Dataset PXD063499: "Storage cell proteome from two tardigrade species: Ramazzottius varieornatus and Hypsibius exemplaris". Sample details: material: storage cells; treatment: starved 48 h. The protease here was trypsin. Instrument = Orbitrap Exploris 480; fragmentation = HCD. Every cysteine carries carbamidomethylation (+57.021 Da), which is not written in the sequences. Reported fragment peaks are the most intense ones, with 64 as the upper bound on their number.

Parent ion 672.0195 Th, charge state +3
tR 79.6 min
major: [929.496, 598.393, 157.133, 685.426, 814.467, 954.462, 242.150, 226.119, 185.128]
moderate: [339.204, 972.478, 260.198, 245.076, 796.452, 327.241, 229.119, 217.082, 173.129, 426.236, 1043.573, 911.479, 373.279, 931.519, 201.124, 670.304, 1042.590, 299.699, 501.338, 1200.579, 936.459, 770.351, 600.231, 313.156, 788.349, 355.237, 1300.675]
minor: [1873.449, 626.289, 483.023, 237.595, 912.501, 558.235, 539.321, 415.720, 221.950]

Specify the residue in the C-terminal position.
Lysine, i.e. K.

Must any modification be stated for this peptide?
Modifications to report: none.

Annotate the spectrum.
a2 157.133; internal SI-CO 173.129; b2 185.128; internal SI 201.124; internal ES 217.082; internal PQ 226.119; internal ID 229.119; b3 242.150; internal DE 245.076; y2 260.198; y5(2+) 299.699; a4 327.241; internal PQL 339.204; b4 355.237; y3 373.279; internal SPQL 426.236; y4 501.338; y5 598.393; y6 685.426; y7-H2O 796.452; y7 814.467; y8-H2O 911.479; y8 929.496; b13-H2O 954.462; b13 972.478; y9 1042.590; b15 1200.579; y13 1300.675

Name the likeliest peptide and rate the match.
* AIGLGGTSGGGGSIDESPQLIK - 0.99

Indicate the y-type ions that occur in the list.
y2, y3, y4, y5, y6, y7, y8, y9 and y13.

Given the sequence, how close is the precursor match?
The error is -0.6 ppm relative to the theoretical m/z of 672.0199.

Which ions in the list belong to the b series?
b2, b3, b4, b13 and b15.